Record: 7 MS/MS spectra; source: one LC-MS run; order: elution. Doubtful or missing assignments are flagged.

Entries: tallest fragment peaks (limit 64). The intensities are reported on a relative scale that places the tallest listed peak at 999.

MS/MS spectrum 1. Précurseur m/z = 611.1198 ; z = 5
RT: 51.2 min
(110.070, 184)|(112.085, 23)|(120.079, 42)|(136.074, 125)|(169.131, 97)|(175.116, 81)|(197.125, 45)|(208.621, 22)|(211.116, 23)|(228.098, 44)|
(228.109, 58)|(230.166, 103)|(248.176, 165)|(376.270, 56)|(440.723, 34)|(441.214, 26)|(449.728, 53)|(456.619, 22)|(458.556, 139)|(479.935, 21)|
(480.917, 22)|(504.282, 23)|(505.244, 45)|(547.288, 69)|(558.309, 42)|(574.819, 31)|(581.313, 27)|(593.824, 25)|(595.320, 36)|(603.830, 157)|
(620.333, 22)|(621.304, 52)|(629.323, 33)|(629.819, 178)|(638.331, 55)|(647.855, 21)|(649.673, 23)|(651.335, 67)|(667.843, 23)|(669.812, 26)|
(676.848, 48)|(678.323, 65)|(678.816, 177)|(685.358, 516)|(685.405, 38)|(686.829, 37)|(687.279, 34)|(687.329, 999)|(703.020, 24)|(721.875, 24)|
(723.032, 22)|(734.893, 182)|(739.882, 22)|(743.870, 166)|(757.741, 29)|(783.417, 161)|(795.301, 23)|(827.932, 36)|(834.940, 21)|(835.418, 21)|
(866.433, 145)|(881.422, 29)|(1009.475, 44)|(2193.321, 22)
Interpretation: (tmt)-RRAWNTEDDLPVYLARPGS(-h2o)AAQTPR
Chance of being right: 0.20
Other candidates: (tmt)-RRAWNTEDDLPVYLARPGSAAQT(-h2o)PR 0.20; something unlisted 0.60
Too few site-determining ions to place the modification firmly.
Measured neutral mass: 3050.563 Da
Matched peaks under the best match:
(110.070, 184) (n/a)|(112.085, 23) (imm(R-17))|(120.079, 42) (n/a)|(136.074, 125) (imm(Y))|(169.131, 97) (PV-28 internal)|(175.116, 81) (y1)|(197.125, 45) (PV internal)|(208.621, 22) (n/a)|(211.116, 23) (n/a)|(228.098, 44) (n/a)|
(228.109, 58) (n/a)|(230.166, 103) (whole tag)|(248.176, 165) (n/a)|(376.270, 56) (n/a)|(440.723, 34) (n/a)|(441.214, 26) (n/a)|(449.728, 53) (n/a)|(456.619, 22) (n/a)|(458.556, 139) (b9(3+))|(479.935, 21) (n/a)|
(480.917, 22) (n/a)|(504.282, 23) (YLAR internal)|(505.244, 45) (n/a)|(547.288, 69) (y11(2+))|(558.309, 42) (n/a)|(574.819, 31) (n/a)|(581.313, 27) (n/a)|(593.824, 25) (n/a)|(595.320, 36) (y12-17(2+))|(603.830, 157) (y12(2+))|
(620.333, 22) (n/a)|(621.304, 52) (b8-17(2+))|(629.323, 33) (n/a)|(629.819, 178) (b8(2+))|(638.331, 55) (n/a)|(647.855, 21) (n/a)|(649.673, 23) (n/a)|(651.335, 67) (n/a)|(667.843, 23) (n/a)|(669.812, 26) (n/a)|
(676.848, 48) (y13-17(2+))|(678.323, 65) (b9-18(2+))|(678.816, 177) (b9-17(2+))|(685.358, 516) (y13(2+))|(685.405, 38) (n/a)|(686.829, 37) (n/a)|(687.279, 34) (n/a)|(687.329, 999) (b9(2+))|(703.020, 24) (n/a)|(721.875, 24) (n/a)|
(723.032, 22) (n/a)|(734.893, 182) (y14(2+))|(739.882, 22) (n/a)|(743.870, 166) (b10(2+))|(757.741, 29) (n/a)|(783.417, 161) (y15(2+))|(795.301, 23) (n/a)|(827.932, 36) (n/a)|(834.940, 21) (n/a)|(835.418, 21) (n/a)|
(866.433, 145) (y9)|(881.422, 29) (n/a)|(1009.475, 44) (n/a)|(2193.321, 22) (n/a)

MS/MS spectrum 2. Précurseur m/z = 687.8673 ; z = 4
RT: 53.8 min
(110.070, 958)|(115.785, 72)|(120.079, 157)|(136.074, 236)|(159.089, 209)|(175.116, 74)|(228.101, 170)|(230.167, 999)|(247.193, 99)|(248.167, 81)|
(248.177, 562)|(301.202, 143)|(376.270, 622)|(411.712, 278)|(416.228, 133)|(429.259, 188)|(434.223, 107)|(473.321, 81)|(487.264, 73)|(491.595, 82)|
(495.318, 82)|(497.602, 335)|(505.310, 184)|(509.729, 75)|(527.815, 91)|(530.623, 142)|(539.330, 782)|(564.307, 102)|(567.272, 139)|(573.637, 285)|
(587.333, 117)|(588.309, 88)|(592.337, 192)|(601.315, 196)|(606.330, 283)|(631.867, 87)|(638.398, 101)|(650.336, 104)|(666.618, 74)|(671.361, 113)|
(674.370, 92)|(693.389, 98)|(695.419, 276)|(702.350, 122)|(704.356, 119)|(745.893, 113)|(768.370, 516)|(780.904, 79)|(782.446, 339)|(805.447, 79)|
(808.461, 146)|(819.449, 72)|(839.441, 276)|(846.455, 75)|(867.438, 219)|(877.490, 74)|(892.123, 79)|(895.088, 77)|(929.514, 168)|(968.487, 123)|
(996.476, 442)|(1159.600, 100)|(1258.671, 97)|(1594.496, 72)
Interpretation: (tmt)-AQQNN(-nh3)VEHK(tmt)VETFSGVYK(tmt)
Chance of being right: 0.65
Other candidates: (tmt)-AQQN(-nh3)NVEHK(tmt)VETFSGVYK(tmt) 0.05; something unlisted 0.30
Too few site-determining ions to place the modification firmly.
Measured neutral mass: 2747.440 Da
Matched peaks under the best match:
(110.070, 958) (imm(H))|(115.785, 72) (n/a)|(120.079, 157) (imm(F))|(136.074, 236) (imm(Y))|(159.089, 209) (n/a)|(175.116, 74) (n/a)|(228.101, 170) (n/a)|(230.167, 999) (whole tag)|(247.193, 99) (n/a)|(248.167, 81) (n/a)|
(248.177, 562) (n/a)|(301.202, 143) (b1)|(376.270, 622) (y1)|(411.712, 278) (n/a)|(416.228, 133) (n/a)|(429.259, 188) (b2)|(434.223, 107) (n/a)|(473.321, 81) (n/a)|(487.264, 73) (n/a)|(491.595, 82) (n/a)|
(495.318, 82) (HK(tmt) internal)|(497.602, 335) (b9(3+))|(505.310, 184) (n/a)|(509.729, 75) (n/a)|(527.815, 91) (n/a)|(530.623, 142) (b10(3+))|(539.330, 782) (y2)|(564.307, 102) (n/a)|(567.272, 139) (b8(2+))|(573.637, 285) (b11(3+))|
(587.333, 117) (n/a)|(588.309, 88) (n/a)|(592.337, 192) (n/a)|(601.315, 196) (n/a)|(606.330, 283) (n/a)|(631.867, 87) (n/a)|(638.398, 101) (y3)|(650.336, 104) (n/a)|(666.618, 74) (n/a)|(671.361, 113) (b4)|
(674.370, 92) (n/a)|(693.389, 98) (n/a)|(695.419, 276) (y4)|(702.350, 122) (n/a)|(704.356, 119) (b15(3+))|(745.893, 113) (b9(2+))|(768.370, 516) (b5)|(780.904, 79) (n/a)|(782.446, 339) (y5)|(805.447, 79) (n/a)|
(808.461, 146) (y10(2+))|(819.449, 72) (n/a)|(839.441, 276) (a6)|(846.455, 75) (n/a)|(867.438, 219) (b6)|(877.490, 74) (n/a)|(892.123, 79) (n/a)|(895.088, 77) (n/a)|(929.514, 168) (y6)|(968.487, 123) (a7)|
(996.476, 442) (b7)|(1159.600, 100) (y8)|(1258.671, 97) (y9)|(1594.496, 72) (n/a)

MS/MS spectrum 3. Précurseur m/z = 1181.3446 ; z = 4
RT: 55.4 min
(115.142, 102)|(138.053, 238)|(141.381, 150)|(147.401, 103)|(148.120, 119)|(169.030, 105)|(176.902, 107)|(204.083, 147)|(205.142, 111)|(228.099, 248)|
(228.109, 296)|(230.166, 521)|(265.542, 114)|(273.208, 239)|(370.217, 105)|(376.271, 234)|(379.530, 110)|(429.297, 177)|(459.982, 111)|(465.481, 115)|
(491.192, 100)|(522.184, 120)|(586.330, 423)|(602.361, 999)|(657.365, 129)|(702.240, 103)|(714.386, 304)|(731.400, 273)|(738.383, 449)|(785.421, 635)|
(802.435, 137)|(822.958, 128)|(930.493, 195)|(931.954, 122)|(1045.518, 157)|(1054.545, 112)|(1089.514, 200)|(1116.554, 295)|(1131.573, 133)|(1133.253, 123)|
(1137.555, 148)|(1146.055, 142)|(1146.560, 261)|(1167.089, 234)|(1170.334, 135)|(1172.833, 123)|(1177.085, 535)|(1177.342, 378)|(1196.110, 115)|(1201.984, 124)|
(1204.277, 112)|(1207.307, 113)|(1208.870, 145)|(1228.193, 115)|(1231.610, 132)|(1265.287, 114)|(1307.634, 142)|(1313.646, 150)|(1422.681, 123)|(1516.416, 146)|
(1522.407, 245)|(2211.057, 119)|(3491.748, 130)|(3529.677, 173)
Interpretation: (tmt)-AGVEAGAPPGRAPDQEETNTLVANTSNSN(deam)GLK(tmt)ADQAEPEK(tmt)
Chance of being right: 0.45
Other candidates: (tmt)-AGVEAGAPPGRAPDQEETNTLVANTSNSNGLK(tmt)ADQAEPEK(tmt) as its M+1 isotope 0.20; (tmt)-AGVEAGAPPGRAPDQEETNTLVAN(deam)TSNSNGLK(tmt)ADQAEPEK(tmt) 0.10; (tmt)-AGVEAGAPPGRAPDQEETNTLVANTSN(deam)SNGLK(tmt)ADQAEPEK(tmt) 0.10; something unlisted 0.15
Species: Mus musculus
Measured neutral mass: 4721.349 Da
Matched peaks under the best match:
(115.142, 102) (n/a)|(138.053, 238) (n/a)|(141.381, 150) (n/a)|(147.401, 103) (n/a)|(148.120, 119) (n/a)|(169.030, 105) (n/a)|(176.902, 107) (n/a)|(204.083, 147) (n/a)|(205.142, 111) (n/a)|(228.099, 248) (n/a)|
(228.109, 296) (n/a)|(230.166, 521) (whole tag)|(265.542, 114) (n/a)|(273.208, 239) (a1)|(370.217, 105) (n/a)|(376.271, 234) (y1)|(379.530, 110) (n/a)|(429.297, 177) (a3)|(459.982, 111) (n/a)|(465.481, 115) (n/a)|
(491.192, 100) (n/a)|(522.184, 120) (n/a)|(586.330, 423) (b4)|(602.361, 999) (y3)|(657.365, 129) (b5)|(702.240, 103) (n/a)|(714.386, 304) (b6)|(731.400, 273) (y4)|(738.383, 449) (b14(2+))|(785.421, 635) (b7)|
(802.435, 137) (y5)|(822.958, 128) (n/a)|(930.493, 195) (y6)|(931.954, 122) (n/a)|(1045.518, 157) (y7)|(1054.545, 112) (n/a)|(1089.514, 200) (b20(2+))|(1116.554, 295) (y8)|(1131.573, 133) (y17(2+))|(1133.253, 123) (n/a)|
(1137.555, 148) (n/a)|(1146.055, 142) (b21(2+))|(1146.560, 261) (b21(2+) isotope)|(1167.089, 234) (y18(2+))|(1170.334, 135) (n/a)|(1172.833, 123) (n/a)|(1177.085, 535) (p-17(4+))|(1177.342, 378) (p-17(4+) isotope)|(1196.110, 115) (n/a)|(1201.984, 124) (n/a)|
(1204.277, 112) (n/a)|(1207.307, 113) (n/a)|(1208.870, 145) (n/a)|(1228.193, 115) (n/a)|(1231.610, 132) (n/a)|(1265.287, 114) (n/a)|(1307.634, 142) (b35(3+))|(1313.646, 150) (n/a)|(1422.681, 123) (y37(3+))|(1516.416, 146) (n/a)|
(1522.407, 245) (n/a)|(2211.057, 119) (n/a)|(3491.748, 130) (n/a)|(3529.677, 173) (n/a)

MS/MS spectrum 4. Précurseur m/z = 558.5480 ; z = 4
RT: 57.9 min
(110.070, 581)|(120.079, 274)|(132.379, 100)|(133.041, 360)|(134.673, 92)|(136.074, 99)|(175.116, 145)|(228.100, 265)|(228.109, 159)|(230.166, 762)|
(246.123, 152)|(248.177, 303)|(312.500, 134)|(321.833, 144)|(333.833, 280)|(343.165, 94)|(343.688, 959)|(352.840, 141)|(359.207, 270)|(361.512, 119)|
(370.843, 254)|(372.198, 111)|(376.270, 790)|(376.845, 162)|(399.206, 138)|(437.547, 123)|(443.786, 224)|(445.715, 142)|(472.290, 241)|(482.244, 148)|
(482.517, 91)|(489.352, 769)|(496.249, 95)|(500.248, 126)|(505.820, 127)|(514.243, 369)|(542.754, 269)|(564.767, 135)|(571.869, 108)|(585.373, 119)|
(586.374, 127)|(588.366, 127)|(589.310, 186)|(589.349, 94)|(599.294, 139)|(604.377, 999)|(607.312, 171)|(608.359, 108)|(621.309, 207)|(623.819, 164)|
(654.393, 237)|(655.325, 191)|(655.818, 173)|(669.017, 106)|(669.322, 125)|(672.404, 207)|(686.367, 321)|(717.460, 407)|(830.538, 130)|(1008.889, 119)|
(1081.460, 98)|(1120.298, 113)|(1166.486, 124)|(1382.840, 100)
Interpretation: (tmt)-NRAN(deam)GM(ox)HTLC(cam)LLDIK(tmt)
Chance of being right: 0.85
Other candidates: (tmt)-N(deam)RANGM(ox)HTLC(cam)LLDIK(tmt) 0.10
Too few site-determining ions to place the modification firmly.
Bond coverage: 11 of 14
Species: Mus musculus
Measured neutral mass: 2230.163 Da
Stretches of unproven order: N1-N4
Matched peaks under the best match:
(110.070, 581) (imm(H))|(120.079, 274) (n/a)|(132.379, 100) (n/a)|(133.041, 360) (imm(C(cam)))|(134.673, 92) (n/a)|(136.074, 99) (n/a)|(175.116, 145) (n/a)|(228.100, 265) (n/a)|(228.109, 159) (n/a)|(230.166, 762) (whole tag)|
(246.123, 152) (n/a)|(248.177, 303) (n/a)|(312.500, 134) (n/a)|(321.833, 144) (n/a)|(333.833, 280) (n/a)|(343.165, 94) (b7(3+))|(343.688, 959) (b4(2+))|(352.840, 141) (n/a)|(359.207, 270) (n/a)|(361.512, 119) (n/a)|
(370.843, 254) (n/a)|(372.198, 111) (b5(2+))|(376.270, 790) (y1)|(376.845, 162) (b8(3+))|(399.206, 138) (n/a)|(437.547, 123) (n/a)|(443.786, 224) (n/a)|(445.715, 142) (b6(2+))|(472.290, 241) (n/a)|(482.244, 148) (n/a)|
(482.517, 91) (n/a)|(489.352, 769) (y2)|(496.249, 95) (n/a)|(500.248, 126) (n/a)|(505.820, 127) (n/a)|(514.243, 369) (b7(2+))|(542.754, 269) (n/a)|(564.767, 135) (b8(2+))|(571.869, 108) (n/a)|(585.373, 119) (n/a)|
(586.374, 127) (n/a)|(588.366, 127) (n/a)|(589.310, 186) (n/a)|(589.349, 94) (n/a)|(599.294, 139) (n/a)|(604.377, 999) (y3)|(607.312, 171) (n/a)|(608.359, 108) (n/a)|(621.309, 207) (b9(2+))|(623.819, 164) (n/a)|
(654.393, 237) (n/a)|(655.325, 191) (n/a)|(655.818, 173) (n/a)|(669.017, 106) (n/a)|(669.322, 125) (n/a)|(672.404, 207) (n/a)|(686.367, 321) (b4)|(717.460, 407) (y4)|(830.538, 130) (y5)|(1008.889, 119) (n/a)|
(1081.460, 98) (n/a)|(1120.298, 113) (n/a)|(1166.486, 124) (n/a)|(1382.840, 100) (n/a)

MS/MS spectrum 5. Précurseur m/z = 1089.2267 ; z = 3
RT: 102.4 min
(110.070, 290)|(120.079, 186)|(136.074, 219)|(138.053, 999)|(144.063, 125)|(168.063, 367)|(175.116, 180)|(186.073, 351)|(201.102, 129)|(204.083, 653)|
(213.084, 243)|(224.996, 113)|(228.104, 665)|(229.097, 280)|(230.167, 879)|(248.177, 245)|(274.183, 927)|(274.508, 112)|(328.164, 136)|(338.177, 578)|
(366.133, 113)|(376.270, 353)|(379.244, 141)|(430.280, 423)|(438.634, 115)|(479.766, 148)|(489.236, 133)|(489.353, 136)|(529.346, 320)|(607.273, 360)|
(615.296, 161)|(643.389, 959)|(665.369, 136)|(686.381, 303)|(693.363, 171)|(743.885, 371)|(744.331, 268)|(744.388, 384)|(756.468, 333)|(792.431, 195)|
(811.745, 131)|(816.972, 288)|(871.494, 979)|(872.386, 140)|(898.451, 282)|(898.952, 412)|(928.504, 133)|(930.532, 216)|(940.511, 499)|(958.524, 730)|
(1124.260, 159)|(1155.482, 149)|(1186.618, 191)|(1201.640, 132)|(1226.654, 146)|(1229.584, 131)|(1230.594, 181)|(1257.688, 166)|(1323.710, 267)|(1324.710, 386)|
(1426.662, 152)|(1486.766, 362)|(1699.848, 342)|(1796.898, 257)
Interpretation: (tmt)-SIVNLDSPMVSPPPDYPGEFFK(tmt)DVR as its M+1 isotope
Chance of being right: 0.99
Bond coverage: 13 of 24
Species: Mus musculus
Measured neutral mass: 3264.658 Da (M+1 peak)
Stretches of unproven order: S1-I2, P8-M9, V10-P12, P13-D15, G18-D23
Matched peaks:
(110.070, 290) (n/a)|(120.079, 186) (imm(F))|(136.074, 219) (imm(Y))|(138.053, 999) (n/a)|(144.063, 125) (n/a)|(168.063, 367) (n/a)|(175.116, 180) (y1)|(186.073, 351) (n/a)|(201.102, 129) (n/a)|(204.083, 653) (n/a)|
(213.084, 243) (n/a)|(224.996, 113) (n/a)|(228.104, 665) (n/a)|(229.097, 280) (n/a)|(230.167, 879) (whole tag)|(248.177, 245) (n/a)|(274.183, 927) (y2)|(274.508, 112) (n/a)|(328.164, 136) (PMV internal)|(338.177, 578) (n/a)|
(366.133, 113) (n/a)|(376.270, 353) (n/a)|(379.244, 141) (n/a)|(430.280, 423) (b2)|(438.634, 115) (n/a)|(479.766, 148) (n/a)|(489.236, 133) (n/a)|(489.353, 136) (n/a)|(529.346, 320) (b3)|(607.273, 360) (n/a)|
(615.296, 161) (n/a)|(643.389, 959) (b4)|(665.369, 136) (n/a)|(686.381, 303) (n/a)|(693.363, 171) (n/a)|(743.885, 371) (y10(2+))|(744.331, 268) (n/a)|(744.388, 384) (y10(2+) isotope)|(756.468, 333) (b5)|(792.431, 195) (n/a)|
(811.745, 131) (n/a)|(816.972, 288) (n/a)|(871.494, 979) (b6)|(872.386, 140) (n/a)|(898.451, 282) (y13(2+))|(898.952, 412) (y13(2+) isotope)|(928.504, 133) (n/a)|(930.532, 216) (a7)|(940.511, 499) (b7-18)|(958.524, 730) (b7)|
(1124.260, 159) (n/a)|(1155.482, 149) (n/a)|(1186.618, 191) (b9)|(1201.640, 132) (n/a)|(1226.654, 146) (y8)|(1229.584, 131) (n/a)|(1230.594, 181) (n/a)|(1257.688, 166) (n/a)|(1323.710, 267) (y9)|(1324.710, 386) (y9 isotope)|
(1426.662, 152) (n/a)|(1486.766, 362) (y10)|(1699.848, 342) (n/a)|(1796.898, 257) (n/a)

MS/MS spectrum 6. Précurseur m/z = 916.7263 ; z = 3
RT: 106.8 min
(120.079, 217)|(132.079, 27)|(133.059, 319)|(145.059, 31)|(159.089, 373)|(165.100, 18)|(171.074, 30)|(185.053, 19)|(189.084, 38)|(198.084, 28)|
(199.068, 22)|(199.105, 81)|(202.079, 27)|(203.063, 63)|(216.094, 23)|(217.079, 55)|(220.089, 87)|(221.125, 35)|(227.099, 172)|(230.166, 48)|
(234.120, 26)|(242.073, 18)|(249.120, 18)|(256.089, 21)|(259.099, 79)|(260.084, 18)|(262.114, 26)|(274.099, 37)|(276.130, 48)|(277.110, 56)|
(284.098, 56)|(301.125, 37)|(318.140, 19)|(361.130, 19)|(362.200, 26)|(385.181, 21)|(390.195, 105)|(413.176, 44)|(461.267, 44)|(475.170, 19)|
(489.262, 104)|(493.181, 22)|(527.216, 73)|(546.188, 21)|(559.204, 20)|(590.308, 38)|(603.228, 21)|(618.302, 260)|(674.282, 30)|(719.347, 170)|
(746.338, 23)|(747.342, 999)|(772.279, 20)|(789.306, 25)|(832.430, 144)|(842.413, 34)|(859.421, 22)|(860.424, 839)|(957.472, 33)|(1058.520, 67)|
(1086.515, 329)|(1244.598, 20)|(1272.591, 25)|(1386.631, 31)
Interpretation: (tmt)-C(cam)VEELPEWNFDGSSTFQSEGSN
Chance of being right: 0.99
Bond coverage: 13 of 21
Measured neutral mass: 2747.157 Da
Stretches of unproven order: F10-Q17, S18-E19
Matched peaks:
(120.079, 217) (imm(F))|(132.079, 27) (n/a)|(133.059, 319) (y1)|(145.059, 31) (GS internal)|(159.089, 373) (imm(W))|(165.100, 18) (n/a)|(171.074, 30) (ST-18 internal)|(185.053, 19) (n/a)|(189.084, 38) (ST internal)|(198.084, 28) (QS-18 internal)|
(199.068, 22) (SE-18 internal)|(199.105, 81) (PE-28 internal)|(202.079, 27) (y2-18)|(203.063, 63) (y2-17)|(216.094, 23) (QS internal)|(217.079, 55) (SE internal)|(220.089, 87) (y2)|(221.125, 35) (TF-28 internal)|(227.099, 172) (PE internal)|(230.166, 48) (whole tag)|
(234.120, 26) (NF-28 internal)|(242.073, 18) (n/a)|(249.120, 18) (TF internal)|(256.089, 21) (SEG-18 internal)|(259.099, 79) (y3-18)|(260.084, 18) (y3-17)|(262.114, 26) (NF internal)|(274.099, 37) (SEG internal)|(276.130, 48) (FQ internal)|(277.110, 56) (y3)|
(284.098, 56) (n/a)|(301.125, 37) (WN internal)|(318.140, 19) (n/a)|(361.130, 19) (SEGS internal)|(362.200, 26) (a1)|(385.181, 21) (n/a)|(390.195, 105) (b1)|(413.176, 44) (PEW internal)|(461.267, 44) (a2)|(475.170, 19) (y5-18)|
(489.262, 104) (b2)|(493.181, 22) (y5)|(527.216, 73) (PEWN internal)|(546.188, 21) (n/a)|(559.204, 20) (n/a)|(590.308, 38) (a3)|(603.228, 21) (y6-18)|(618.302, 260) (b3)|(674.282, 30) (PEWNF internal)|(719.347, 170) (a4)|
(746.338, 23) (n/a)|(747.342, 999) (b4)|(772.279, 20) (n/a)|(789.306, 25) (PEWNFD internal)|(832.430, 144) (a5)|(842.413, 34) (b5-18)|(859.421, 22) (n/a)|(860.424, 839) (b5)|(957.472, 33) (b6)|(1058.520, 67) (a7)|
(1086.515, 329) (b7)|(1244.598, 20) (a8)|(1272.591, 25) (b8)|(1386.631, 31) (b9)

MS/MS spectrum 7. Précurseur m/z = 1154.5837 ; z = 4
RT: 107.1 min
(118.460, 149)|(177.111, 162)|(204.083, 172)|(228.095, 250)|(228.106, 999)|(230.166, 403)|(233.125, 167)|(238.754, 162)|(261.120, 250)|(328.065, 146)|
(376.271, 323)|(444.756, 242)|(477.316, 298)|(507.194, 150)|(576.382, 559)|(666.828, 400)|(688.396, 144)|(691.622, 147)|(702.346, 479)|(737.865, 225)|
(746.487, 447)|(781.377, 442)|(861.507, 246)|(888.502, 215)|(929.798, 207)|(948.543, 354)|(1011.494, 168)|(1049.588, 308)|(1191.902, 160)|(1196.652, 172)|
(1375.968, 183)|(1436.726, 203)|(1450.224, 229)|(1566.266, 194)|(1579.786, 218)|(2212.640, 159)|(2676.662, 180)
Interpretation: (tmt)-GK(tmt)EDEGEEAASPMLQIQRDAATIMQPYFTSN(deam)GLVTK(tmt) as its M+1 isotope
Chance of being right: 0.90
Bond coverage: 15 of 35
Species: Mus musculus
Measured neutral mass: 4614.306 Da (M+1 peak)
Stretches of unproven order: G1-D4, E5-E8, P12-I23, M24-Q25, P26-Y27, G32-L33
Matched peaks:
(118.460, 149) (n/a)|(177.111, 162) (n/a)|(204.083, 172) (n/a)|(228.095, 250) (n/a)|(228.106, 999) (n/a)|(230.166, 403) (whole tag)|(233.125, 167) (PY-28 internal)|(238.754, 162) (n/a)|(261.120, 250) (PY internal)|(328.065, 146) (n/a)|
(376.271, 323) (y1)|(444.756, 242) (b4(2+))|(477.316, 298) (y2)|(507.194, 150) (n/a)|(576.382, 559) (y3)|(666.828, 400) (b8(2+))|(688.396, 144) (n/a)|(691.622, 147) (n/a)|(702.346, 479) (b9(2+))|(737.865, 225) (b10(2+))|
(746.487, 447) (y5)|(781.377, 442) (b11(2+))|(861.507, 246) (y6)|(888.502, 215) (b4)|(929.798, 207) (n/a)|(948.543, 354) (y7)|(1011.494, 168) (n/a)|(1049.588, 308) (y8)|(1191.902, 160) (n/a)|(1196.652, 172) (y9)|
(1375.968, 183) (n/a)|(1436.726, 203) (n/a)|(1450.224, 229) (b23(2+))|(1566.266, 194) (n/a)|(1579.786, 218) (b25(2+))|(2212.640, 159) (n/a)|(2676.662, 180) (n/a)

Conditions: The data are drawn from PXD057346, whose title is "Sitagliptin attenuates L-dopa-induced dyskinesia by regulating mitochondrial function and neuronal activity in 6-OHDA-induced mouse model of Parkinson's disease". The sample material stems from Mus musculus. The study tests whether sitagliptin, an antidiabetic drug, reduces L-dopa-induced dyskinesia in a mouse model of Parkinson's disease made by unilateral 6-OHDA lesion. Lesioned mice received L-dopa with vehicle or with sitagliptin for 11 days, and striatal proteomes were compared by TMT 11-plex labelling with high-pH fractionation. Sample details: run type: fraction series; material: striatum; mixed conditions: vehicle + L-dopa and sitagliptin + L-dopa; fraction: fraction 07. Digestion of the proteins employed trypsin. The fragmentation method was HCD, and the measurements were made on Orbitrap Exploris 240.